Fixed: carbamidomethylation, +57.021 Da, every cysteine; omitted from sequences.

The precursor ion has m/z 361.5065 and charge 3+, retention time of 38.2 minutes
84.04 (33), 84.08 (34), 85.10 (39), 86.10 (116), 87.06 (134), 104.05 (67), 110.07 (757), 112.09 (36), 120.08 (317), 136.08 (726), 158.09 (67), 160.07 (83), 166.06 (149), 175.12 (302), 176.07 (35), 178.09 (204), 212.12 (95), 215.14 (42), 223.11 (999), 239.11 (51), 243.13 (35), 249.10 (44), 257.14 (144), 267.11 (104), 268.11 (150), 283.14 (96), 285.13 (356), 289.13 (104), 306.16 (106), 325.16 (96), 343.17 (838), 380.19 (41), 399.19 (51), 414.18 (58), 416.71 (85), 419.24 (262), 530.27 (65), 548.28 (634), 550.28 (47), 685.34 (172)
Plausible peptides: {"SYFHEIMR": "99%"}
Mods: none
Formula: C49H71N13O13S
Calculated monoisotopic mass: 1081.5015 Da
Intensity explained: 84%
Backbone bonds with an ion: 6 of 7
Precursor neutral mass: 1081.498 Da
Fragment ions:
84.04 33 imm. E-H2O
84.08 34 n/a
85.10 39 n/a
86.10 116 imm. L/I
87.06 134 n/a
104.05 67 imm. M
110.07 757 imm. H
112.09 36 imm. R-NH3
120.08 317 imm. F
136.08 726 imm. Y
158.09 67 y1-NH3
160.07 83 n/a
166.06 149 n/a
175.12 302 y1
176.07 35 n/a
178.09 204 n/a
212.12 95 n/a
215.14 42 internal EI-CO
223.11 999 a2
239.11 51 internal HE-CO
243.13 35 internal EI
249.10 44 internal HE-H2O
257.14 144 internal FH-CO
267.11 104 internal HE
268.11 150 n/a
283.14 96 n/a
285.13 356 internal FH
289.13 104 y2-NH3
306.16 106 y2
325.16 96 n/a
343.17 838 y5^2
380.19 41 internal HEI
399.19 51 n/a
414.18 58 internal FHE
416.71 85 y6^2
419.24 262 y3
530.27 65 y4-H2O
548.28 634 y4
550.28 47 n/a
685.34 172 y5

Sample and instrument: This sample is of Nitrospira moscoviensis origin. Recorded for this sample: run type: fraction series; strain: M-1; genome: NZ_CP011801.1; material: cells; medium: NOB mineral salts medium with nitrite; setting: membrane bioreactor, steady state; extract: soluble protein fraction, high pH reversed-phase fractionated; fraction: high pH fraction 4. Protein digestion was performed with trypsin. Run on Q Exactive.